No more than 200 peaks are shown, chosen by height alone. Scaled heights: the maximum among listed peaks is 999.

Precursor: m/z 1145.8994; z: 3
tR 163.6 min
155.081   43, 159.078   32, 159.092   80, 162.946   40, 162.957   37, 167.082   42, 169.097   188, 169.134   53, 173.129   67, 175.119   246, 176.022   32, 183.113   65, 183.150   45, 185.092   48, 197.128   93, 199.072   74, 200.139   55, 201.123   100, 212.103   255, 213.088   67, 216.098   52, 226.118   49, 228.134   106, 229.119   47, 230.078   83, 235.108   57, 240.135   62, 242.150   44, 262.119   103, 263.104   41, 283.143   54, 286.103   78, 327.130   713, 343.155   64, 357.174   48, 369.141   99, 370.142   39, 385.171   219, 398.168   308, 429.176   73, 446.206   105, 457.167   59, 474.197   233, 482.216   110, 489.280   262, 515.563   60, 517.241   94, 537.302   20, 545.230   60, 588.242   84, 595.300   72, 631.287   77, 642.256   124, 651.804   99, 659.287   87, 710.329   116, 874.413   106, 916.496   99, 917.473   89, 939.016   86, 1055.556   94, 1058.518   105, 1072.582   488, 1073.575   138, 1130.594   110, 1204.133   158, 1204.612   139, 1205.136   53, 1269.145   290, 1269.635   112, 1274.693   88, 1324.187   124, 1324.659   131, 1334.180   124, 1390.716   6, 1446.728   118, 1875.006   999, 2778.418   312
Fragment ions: 1875.006: y16; 327.130: int PND; 1072.582: y9; 398.168: b4; 489.280: y4; 175.119: y1; 474.197: int PNDF; 169.097: b2; 1204.133: y21 2+; 642.256: b6-NH3; 1324.187: y23-NH3 2+; 1130.594: y20 2+; 916.496: y8; 517.241: a5; 1055.556: y9-NH3; 659.287: b6; 588.242: int PNDFN; 631.287: a6; 545.230: b5; 283.143: b3
Assignment: APNDFNLQEFNVGDYIQAVLDRNLAENISR - 90%
Modified residues: none; Theoretical neutral mass: 3434.6855 Da; Cleavages seen: 12 of 29; Neutral mass: 3434.676 Da; Order taken from the database: A1-P2, L7-E9, N11-D14, Y15-D21, N23-E26, N27-S29

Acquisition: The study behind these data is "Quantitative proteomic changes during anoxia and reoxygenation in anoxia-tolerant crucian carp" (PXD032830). The proteins had been digested by trypsin. Instrument: Q Exactive.